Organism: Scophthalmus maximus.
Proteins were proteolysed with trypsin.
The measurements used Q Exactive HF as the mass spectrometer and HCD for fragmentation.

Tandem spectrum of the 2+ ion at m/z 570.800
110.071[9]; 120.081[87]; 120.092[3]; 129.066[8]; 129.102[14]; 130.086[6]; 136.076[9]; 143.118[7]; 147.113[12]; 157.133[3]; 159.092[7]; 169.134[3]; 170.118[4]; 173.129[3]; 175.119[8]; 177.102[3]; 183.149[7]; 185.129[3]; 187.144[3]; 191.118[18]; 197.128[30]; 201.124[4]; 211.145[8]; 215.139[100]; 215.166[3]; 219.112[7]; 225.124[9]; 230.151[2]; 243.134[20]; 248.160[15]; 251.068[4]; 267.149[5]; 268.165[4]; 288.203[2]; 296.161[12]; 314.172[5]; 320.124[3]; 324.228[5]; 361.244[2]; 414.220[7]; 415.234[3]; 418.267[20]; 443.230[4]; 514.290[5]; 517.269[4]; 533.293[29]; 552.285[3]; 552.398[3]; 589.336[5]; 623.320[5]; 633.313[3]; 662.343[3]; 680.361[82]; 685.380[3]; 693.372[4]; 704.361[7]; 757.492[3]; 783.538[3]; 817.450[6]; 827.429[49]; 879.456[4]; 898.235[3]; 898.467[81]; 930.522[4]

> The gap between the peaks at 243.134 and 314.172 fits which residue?
Spacing 71.038 -> alanine (A), residue mass 71.037.

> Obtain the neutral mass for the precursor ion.
Result 1139.585 Da; calc: (m/z − 1.00728) × 2.

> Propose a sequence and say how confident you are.
  EIAFFDGLTK	firm

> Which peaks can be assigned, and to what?
y_1 (147.113) | y_2 (248.160) | y_3 (361.244) | y_4 (418.267) | y_5 (533.293) | y_5(2+) (267.149) | y_6 (680.361) | y_7 (827.429) | y_7(2+) (414.220) | y_8 (898.467) | b_2 (243.134) | b_3 (314.172) | y_1-H2O (129.102) | y_1-NH3 (130.086) | y_2-H2O (230.151) | y_6-H2O (662.343) | b_2-H2O (225.124) | b_3-H2O (296.161) | b_4-H2O (443.230) | a_2 (215.139) | internal IA-CO (157.133) | internal IA (185.129) | internal AF-CO (191.118) | internal AF (219.112) | internal FDG (320.124) | imm F (120.081)

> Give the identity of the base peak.
m/z: 215.139 | Ion: a_2 | Description: the first 2 residues (EI), charge 1+, minus CO

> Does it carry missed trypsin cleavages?
Zero missed sites.

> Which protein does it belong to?
Plakophilin 3 (PKP3, A0A8D3DQT6), residues 786 to 795 (shared; other genes: 3).